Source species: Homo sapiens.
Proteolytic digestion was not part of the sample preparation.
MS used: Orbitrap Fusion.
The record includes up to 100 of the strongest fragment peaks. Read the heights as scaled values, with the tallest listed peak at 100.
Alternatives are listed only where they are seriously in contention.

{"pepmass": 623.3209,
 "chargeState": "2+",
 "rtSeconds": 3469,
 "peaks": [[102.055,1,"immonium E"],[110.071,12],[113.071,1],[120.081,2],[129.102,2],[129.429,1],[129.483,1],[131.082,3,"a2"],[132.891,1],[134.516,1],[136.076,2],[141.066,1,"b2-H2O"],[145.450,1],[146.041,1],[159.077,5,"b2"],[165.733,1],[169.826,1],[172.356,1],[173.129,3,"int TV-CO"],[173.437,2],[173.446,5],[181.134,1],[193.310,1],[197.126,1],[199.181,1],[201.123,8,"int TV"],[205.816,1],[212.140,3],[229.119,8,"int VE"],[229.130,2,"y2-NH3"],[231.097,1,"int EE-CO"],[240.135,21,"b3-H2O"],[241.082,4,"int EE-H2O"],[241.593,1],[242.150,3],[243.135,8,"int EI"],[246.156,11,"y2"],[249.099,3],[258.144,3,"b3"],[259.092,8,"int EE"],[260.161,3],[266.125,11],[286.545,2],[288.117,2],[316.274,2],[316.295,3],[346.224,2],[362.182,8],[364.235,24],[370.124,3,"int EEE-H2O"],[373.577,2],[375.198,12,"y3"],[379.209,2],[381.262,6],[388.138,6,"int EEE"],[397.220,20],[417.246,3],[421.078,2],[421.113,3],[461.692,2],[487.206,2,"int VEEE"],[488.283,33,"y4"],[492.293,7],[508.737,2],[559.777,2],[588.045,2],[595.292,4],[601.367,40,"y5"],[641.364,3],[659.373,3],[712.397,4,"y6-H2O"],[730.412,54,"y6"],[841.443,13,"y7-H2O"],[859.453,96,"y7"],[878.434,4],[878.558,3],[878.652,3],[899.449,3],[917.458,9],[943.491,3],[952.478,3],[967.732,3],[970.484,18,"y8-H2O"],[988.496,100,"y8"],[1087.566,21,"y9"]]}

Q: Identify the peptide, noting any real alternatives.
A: GTVEEEIIERA (confident, 99%)

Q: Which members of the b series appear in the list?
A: b2 and b3.

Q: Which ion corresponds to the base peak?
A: m/z 988.496 is labelled y8, which refers to the last 8 residues (EEEIIERA), charge 1+.